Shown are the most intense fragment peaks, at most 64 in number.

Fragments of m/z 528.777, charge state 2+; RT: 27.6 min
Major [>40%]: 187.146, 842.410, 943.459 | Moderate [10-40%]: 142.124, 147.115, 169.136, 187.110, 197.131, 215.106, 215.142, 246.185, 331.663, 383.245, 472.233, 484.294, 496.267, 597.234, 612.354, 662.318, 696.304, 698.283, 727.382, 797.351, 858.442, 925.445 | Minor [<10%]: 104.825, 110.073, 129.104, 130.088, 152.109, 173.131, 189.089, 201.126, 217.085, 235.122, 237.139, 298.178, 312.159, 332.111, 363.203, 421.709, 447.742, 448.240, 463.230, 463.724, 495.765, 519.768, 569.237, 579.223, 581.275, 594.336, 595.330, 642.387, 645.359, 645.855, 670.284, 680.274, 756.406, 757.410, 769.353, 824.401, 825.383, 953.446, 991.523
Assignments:
- y1 +K, 147.115
- y2 +V, 246.185
- y3 +H, 383.245
- y4 +T, 484.294
- y5 +Q, 612.354
- y6 +D, 727.382
- y7 +D, 842.410
- y7^2+, 421.709
- y8 +T, 943.459
- y8^2+, 472.233
- b2 +IT, 215.142
- y1-18, 129.104
- y1-17, 130.088
- y5-17, 595.330
- y7-18, 824.401
- y7-17, 825.383
- y8-18, 925.445
- y8-18^2+, 463.230
- y8-17^2+, 463.724
- b2-18, 197.131
- b3-18, 312.159
- a2, 187.146
- parent-18^2+, 519.768
- int TD-28, 189.089
- int TD, 217.085
- int HV, 237.139
- int TDD, 332.111
- Imm-H, 110.073
Candidate peptides: {"ITDDQTHVK": "99%"}
Formula: C44H73N13O17 | Theoretical neutral mass: 1055.5247 Da | Explained intensity: 60% | Measured neutral mass: 1055.539 Da | Peptide ends: one end was not made by the enzyme

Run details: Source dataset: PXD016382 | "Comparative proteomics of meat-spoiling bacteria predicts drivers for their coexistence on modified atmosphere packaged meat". Recorded for this sample: material: bacterial cells; medium: meat simulation medium; time: exponential growth phase. Peptides were produced with trypsin as the protease. MS instrument: Q Exactive HF-X | fragmentation: HCD.